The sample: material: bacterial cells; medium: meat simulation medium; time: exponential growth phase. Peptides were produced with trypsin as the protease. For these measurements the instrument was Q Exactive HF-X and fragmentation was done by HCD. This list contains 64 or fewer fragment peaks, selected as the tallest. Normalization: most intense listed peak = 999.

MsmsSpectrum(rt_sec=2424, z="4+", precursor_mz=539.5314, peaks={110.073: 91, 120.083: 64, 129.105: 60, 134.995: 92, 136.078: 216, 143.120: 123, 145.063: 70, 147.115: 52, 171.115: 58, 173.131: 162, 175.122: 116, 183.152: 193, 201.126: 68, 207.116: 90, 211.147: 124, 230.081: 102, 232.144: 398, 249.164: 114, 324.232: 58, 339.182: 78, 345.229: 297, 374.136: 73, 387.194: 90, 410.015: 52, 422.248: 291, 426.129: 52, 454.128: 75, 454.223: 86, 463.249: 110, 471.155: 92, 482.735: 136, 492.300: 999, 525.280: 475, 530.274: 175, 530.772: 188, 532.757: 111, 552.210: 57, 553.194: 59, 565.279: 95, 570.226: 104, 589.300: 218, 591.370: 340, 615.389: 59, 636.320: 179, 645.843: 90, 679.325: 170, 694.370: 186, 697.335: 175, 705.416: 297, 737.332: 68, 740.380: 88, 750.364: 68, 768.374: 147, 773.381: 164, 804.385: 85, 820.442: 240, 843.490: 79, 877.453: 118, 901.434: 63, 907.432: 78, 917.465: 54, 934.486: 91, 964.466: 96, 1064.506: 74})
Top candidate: EARPENAPILYQHGAFGER
Confidence: secure
Modifications: none | Molecular formula: C95H143N29O29 | Monoisotopic mass: 2154.0606 Da | Matched intensity: 29% | Bonds covered: 9 of 18 | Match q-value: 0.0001 | Protein: Anaerobic ribonucleoside-triphosphate reductase (nrdD, A0A291BWD3) | Residues: 363-381 | Order not fixed by the main ion series: E1-N6, G14-E18
Ion assignments: y10++ (589.30); imm(Y) (136.08); y12++ (694.37); y6 (636.32); b6 (697.34); b6-H2O (679.33); y7 (773.38); b7 (768.37); y1 (175.12); y9++ (532.76); y12+++ (463.25); b5-H2O (565.28); imm(H) (110.07); y7++ (387.19); y11++ (645.84); a7 (740.38); b3-H2O (339.18); y9 (1064.51); b7-H2O (750.36); imm(F) (120.08); y8 (901.43); internal-PIL (324.23); b17-H2O++ (917.47)